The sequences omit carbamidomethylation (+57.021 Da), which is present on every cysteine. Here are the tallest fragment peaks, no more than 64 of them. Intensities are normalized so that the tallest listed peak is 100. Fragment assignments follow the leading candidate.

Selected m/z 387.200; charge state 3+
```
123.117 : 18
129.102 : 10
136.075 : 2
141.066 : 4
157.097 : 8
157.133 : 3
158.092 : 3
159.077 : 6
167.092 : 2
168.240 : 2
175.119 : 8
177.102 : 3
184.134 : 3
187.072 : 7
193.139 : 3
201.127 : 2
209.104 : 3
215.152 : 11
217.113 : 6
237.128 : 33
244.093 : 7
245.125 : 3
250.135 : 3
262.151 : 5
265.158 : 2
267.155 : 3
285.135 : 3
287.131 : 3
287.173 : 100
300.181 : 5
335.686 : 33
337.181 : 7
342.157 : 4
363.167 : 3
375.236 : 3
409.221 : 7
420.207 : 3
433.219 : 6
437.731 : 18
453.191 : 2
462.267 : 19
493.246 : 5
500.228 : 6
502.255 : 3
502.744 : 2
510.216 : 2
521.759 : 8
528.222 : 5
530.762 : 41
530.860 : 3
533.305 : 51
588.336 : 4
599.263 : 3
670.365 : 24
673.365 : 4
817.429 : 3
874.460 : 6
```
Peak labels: {"y5": 533.305, "y10²⁺": 530.762, "y6²⁺": 335.686, "y6": 670.365, "y4": 462.267, "y8²⁺": 437.731, "a2": 129.102, "y10-H2O²⁺": 521.759, "b2": 157.097, "y1": 175.119, "y7²⁺": 409.221, "int GEG": 244.093, "int GE": 187.072, "int AS": 159.077, "y8": 874.460, "b10²⁺": 493.246, "y2": 262.151, "int GFH": 342.157, "int AS-H2O": 141.066, "y9²⁺": 502.255, "y2-NH3": 245.125, "y7": 817.429, "y3": 375.236, "y5²⁺": 267.155, "y1-NH3": 158.092, "int FH": 285.135, "int HA": 209.104}
Call: VGEGFHASISR (prob. 0.99)
Modifications: none; Elemental formula: C50H78N16O16; Theoretical neutral mass: 1158.5782 Da; Explained intensity: 54%; Backbone bonds with an ion: 10 of 10; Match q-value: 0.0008; Source protein: CAHS4 (RvY_00868-1, A0A1D1UP25); Location: 66-76; Protein's organism: Ramazzottius varieornatus; Cleavage: one end was not made by the enzyme; Residues the ladder does not order: none

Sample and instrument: The study covers Ramazzottius varieornatus and Hypsibius exemplaris. Recorded for this sample: material: storage cells; treatment: starved 48 h. For digestion, trypsin was used. Fragmentation was carried out by HCD, with Orbitrap Exploris 480 as the instrument.